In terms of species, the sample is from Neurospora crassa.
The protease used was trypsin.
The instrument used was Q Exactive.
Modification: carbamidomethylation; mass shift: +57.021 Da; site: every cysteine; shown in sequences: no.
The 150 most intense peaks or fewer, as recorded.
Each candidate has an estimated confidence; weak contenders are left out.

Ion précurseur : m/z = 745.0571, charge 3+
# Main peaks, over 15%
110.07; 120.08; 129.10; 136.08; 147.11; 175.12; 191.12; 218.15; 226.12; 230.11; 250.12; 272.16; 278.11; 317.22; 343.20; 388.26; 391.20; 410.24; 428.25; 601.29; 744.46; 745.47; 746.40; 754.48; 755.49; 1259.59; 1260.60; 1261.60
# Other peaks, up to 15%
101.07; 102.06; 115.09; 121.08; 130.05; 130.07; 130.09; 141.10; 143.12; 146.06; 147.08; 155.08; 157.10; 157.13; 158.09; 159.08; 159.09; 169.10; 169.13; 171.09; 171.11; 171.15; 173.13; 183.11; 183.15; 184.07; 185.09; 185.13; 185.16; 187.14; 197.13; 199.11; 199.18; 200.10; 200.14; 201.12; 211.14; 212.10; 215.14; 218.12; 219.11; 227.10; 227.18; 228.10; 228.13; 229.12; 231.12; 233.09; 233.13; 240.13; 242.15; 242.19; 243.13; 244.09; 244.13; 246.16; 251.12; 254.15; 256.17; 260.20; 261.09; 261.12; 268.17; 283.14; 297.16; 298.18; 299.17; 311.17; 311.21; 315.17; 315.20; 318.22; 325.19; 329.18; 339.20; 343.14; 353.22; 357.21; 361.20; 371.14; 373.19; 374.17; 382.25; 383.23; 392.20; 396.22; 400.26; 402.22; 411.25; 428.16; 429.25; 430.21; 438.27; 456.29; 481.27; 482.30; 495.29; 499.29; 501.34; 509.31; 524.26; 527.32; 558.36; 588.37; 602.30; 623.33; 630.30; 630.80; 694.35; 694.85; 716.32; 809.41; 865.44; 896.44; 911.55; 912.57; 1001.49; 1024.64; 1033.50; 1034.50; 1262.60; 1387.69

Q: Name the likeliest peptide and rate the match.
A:
* NYLLSAALKPEHSWVYWR | 0.99

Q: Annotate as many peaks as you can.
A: 250.12 = a2, 1259.59 = y9, 136.08 = immonium Y, 1260.60 = y9 isotope, 391.20 = b3, 278.11 = b2, 230.11 = SAA internal, 175.12 = y1, 343.20 = LSAA internal, 110.07 = immonium H, 272.16 = LSA internal, 1261.60 = y9 2nd isotope, 254.15 = LSA-H2O internal, 896.44 = y6, 159.09 = immonium W, 1033.50 = y7, 212.10 = SAA-H2O internal, 630.30 = y9++, 392.20 = b3 isotope, 694.35 = y10++, 524.26 = y3, 251.12 = a2 isotope, 373.19 = b3-H2O, 809.41 = y5, 1387.69 = y10, 374.17 = b3-NH3, 1034.50 = y7 isotope, 102.06 = immonium E, 158.09 = y1-NH3, 1262.60 = y9 3rd isotope, 231.12 = SAA internal isotope, 261.09 = b2-NH3, 361.20 = y2, 630.80 = y9++ isotope, 694.85 = y10++ isotope, 256.17 = AAL internal, 865.44 = y14++, 623.33 = y4

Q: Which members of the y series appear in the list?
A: y1, y2, y3, y4, y5, y6, y7, y9, y10 and y14.